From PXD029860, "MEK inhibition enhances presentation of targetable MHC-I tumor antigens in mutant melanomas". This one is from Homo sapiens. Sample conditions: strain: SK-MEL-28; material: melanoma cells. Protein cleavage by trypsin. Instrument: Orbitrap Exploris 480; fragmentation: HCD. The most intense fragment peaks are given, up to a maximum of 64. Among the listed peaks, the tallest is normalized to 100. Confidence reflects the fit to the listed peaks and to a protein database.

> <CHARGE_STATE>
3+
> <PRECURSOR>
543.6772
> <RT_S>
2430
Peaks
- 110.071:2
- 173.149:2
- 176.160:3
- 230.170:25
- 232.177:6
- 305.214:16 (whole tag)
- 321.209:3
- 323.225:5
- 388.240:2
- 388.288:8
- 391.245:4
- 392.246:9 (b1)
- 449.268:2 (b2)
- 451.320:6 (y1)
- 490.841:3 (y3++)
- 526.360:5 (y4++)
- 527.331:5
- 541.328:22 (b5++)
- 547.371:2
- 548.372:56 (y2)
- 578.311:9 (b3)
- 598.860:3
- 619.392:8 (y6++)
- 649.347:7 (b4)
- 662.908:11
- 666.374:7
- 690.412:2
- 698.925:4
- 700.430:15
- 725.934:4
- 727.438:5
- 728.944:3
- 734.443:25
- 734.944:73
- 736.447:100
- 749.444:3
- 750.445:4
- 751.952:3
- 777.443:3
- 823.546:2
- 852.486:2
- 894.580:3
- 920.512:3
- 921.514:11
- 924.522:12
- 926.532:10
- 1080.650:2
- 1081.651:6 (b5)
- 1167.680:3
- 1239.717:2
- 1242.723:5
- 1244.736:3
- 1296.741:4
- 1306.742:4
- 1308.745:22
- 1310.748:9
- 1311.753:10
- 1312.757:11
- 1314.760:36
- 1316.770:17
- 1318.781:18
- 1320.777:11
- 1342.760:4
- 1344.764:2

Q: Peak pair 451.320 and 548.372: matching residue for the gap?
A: The gap amounts to 97.052; the matching residue is proline (P) at residue mass 97.053.

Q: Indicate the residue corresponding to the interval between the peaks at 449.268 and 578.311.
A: For a gap of 129.043, the match is glutamate (E), with residue mass 129.043.

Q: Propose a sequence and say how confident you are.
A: (tmtpro)-SGEAK(tmtpro)PK(tmtpro)
Match confidence: 0.99
Runners-up: none